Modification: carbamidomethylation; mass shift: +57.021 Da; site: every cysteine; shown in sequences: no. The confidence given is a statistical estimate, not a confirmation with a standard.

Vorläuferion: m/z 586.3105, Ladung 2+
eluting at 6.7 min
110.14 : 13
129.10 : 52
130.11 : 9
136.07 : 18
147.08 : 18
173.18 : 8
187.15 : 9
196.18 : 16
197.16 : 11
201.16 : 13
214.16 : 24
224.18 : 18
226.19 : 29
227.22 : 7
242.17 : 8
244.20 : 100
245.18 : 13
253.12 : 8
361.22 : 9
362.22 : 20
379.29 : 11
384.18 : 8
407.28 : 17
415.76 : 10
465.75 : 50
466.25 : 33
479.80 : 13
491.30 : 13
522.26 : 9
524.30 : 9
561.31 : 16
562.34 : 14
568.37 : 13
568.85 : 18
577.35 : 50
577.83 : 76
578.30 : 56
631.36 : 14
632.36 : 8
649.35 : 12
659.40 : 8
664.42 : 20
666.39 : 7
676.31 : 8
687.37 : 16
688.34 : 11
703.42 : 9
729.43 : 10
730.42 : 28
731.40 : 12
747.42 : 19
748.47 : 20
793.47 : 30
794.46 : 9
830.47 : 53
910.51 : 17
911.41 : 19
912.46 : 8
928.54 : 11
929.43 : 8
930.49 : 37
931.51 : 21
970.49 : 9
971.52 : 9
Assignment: QIHEASVYPK
How sure: almost certain
Close rivals: none in contention
Chemical formula: C53H82N14O16; Calculated mass: 1170.6033 Da; Mass error: +2.7 ppm; Bonds covered: 7 of 9; Organism: Nitrosopumilus maritimus; Measured neutral mass: 1170.606 Da
Explained peaks:
- y1+, 147.08
- y2+, 244.20
- y3+, 407.28
- y6+, 664.42
- y7+, 793.47
- y8+, 930.49
- y8++, 465.75
- b2+, 242.17
- b3+, 379.29
- b6+, 666.39
- b8+, 928.54
- y1-H2O+, 129.10
- y2-H2O+, 226.19
- b2-H2O+, 224.18
- b3-H2O+, 361.22
- b3-NH3+, 362.22
- b4-NH3+, 491.30
- b5-H2O+, 561.31
- b6-NH3+, 649.35
- b7-H2O+, 747.42
- b7-NH3+, 748.47
- b8-H2O+, 910.51
- b8-NH3+, 911.41
- a2+, 214.16
- precursor-H2O++, 577.35
- H immonium, 110.14
- Y immonium, 136.07
- y7+ iso1, 794.46
- b8+ iso1, 929.43
- y8+ iso1, 931.51

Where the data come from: Origin (species): Nitrosopumilus maritimus SCM1. Sample conditions: strain: SCM1; material: whole cells; medium: trace metal clean medium with 1 mM ammonia. Enzymatic digestion was performed using trypsin. Acquisition was done on Orbitrap Fusion. MS2 resolution: low (0.5 m/z tolerance).